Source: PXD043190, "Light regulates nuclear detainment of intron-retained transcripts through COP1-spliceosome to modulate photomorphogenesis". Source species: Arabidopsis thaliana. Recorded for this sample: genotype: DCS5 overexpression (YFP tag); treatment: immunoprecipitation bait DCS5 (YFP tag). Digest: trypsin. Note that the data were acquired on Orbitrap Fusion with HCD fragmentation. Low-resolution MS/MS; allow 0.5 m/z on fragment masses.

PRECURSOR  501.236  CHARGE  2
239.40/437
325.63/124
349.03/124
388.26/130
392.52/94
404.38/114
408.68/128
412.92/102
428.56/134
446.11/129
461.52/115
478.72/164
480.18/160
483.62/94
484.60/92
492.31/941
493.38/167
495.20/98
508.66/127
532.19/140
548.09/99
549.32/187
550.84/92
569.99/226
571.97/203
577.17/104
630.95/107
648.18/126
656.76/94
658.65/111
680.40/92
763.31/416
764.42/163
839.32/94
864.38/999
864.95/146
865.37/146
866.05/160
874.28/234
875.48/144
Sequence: HTDVAESSR
ID confidence: high
Could also be: none close
Monoisotopic mass: 1000.4574 Da
Share of listed intensity explained: 47%
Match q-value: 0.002
Neutral mass: 1000.457 Da
Fragment ions:
mz,ion
239.40,y4^2 or b2
349.03,y3
492.31,precursor-H2O^2
532.19,y5-NH3
549.32,y5
648.18,y6
763.31,y7
764.42,y7+i
864.38,y8